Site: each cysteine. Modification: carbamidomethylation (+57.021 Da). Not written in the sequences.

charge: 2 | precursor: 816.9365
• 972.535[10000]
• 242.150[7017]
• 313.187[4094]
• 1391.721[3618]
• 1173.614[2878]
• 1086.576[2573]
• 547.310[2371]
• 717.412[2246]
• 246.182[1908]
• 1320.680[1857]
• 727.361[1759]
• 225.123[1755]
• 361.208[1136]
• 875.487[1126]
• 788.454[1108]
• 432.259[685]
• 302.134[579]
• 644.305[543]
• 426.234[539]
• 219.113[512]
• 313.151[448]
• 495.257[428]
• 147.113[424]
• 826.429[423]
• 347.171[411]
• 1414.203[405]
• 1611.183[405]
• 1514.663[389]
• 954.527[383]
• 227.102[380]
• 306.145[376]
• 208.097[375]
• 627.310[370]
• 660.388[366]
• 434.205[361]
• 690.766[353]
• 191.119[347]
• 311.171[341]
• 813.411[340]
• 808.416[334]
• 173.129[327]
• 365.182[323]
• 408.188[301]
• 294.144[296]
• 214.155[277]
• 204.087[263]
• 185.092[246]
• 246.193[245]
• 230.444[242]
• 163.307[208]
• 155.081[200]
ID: LQAFSNPSAGISVDVK 99%
Molecular formula: C72H117N19O24 | Backbone bonds with an ion: 12 of 15 | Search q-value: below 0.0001 | Species: Mus musculus
Peak identities: 147.11 is y1; 185.09 is PS internal; 191.12 is AF-28 internal; 214.16 is a2; 219.11 is AF internal; 225.12 is b2-17; 242.15 is b2; 246.18 is y2; 302.13 is SVD internal; 306.15 is AFS internal; 313.15 is PSAG internal; 313.19 is b3; 347.17 is QAF internal; 361.21 is y3; 426.23 is PSAGI internal; 434.21 is QAFS internal; 547.31 is y5; 644.31 is b6-17; 660.39 is y6; 717.41 is y7; 788.45 is y8; 808.42 is precursor-17^2+; 875.49 is y9; 954.53 is y10-18; 972.54 is y10; 1173.61 is y12; 1320.68 is y13; 1391.72 is y14

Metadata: Undigested sample; no protease applied. The peptides were measured on Q Exactive.